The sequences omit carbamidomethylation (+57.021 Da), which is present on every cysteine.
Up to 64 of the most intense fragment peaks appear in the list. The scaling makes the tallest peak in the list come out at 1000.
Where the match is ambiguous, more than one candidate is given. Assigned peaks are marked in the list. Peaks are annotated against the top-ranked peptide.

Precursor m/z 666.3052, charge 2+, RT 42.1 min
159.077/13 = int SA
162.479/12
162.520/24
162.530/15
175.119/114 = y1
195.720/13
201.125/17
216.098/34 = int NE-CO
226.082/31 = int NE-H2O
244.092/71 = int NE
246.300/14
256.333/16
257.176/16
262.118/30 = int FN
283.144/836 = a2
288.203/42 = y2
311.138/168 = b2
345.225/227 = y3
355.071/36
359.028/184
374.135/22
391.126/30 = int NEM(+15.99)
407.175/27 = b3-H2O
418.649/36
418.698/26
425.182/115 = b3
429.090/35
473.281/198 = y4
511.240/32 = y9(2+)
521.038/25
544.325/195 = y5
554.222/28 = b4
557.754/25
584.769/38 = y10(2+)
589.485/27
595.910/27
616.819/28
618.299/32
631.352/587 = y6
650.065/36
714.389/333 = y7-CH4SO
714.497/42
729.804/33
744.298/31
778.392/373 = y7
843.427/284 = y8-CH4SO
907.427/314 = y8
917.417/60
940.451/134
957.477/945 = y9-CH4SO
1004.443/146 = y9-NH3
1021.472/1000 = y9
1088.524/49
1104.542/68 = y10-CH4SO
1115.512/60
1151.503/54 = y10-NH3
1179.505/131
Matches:
* YFNEM(+15.99)SAQGLR [0.99]
Chemical formula: C57H86N16O19S | Error: -1.3 ppm | Cleavages seen: 10 of 10 | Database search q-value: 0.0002 | Precursor neutral mass: 1330.596 Da | Order taken from the database: none

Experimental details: The sample under study is from Carassius carassius. Recorded for this sample: material: brain; extract: phosphopeptides (TiO2 enrichment). The proteins were cleaved with trypsin. Instrument: Q Exactive.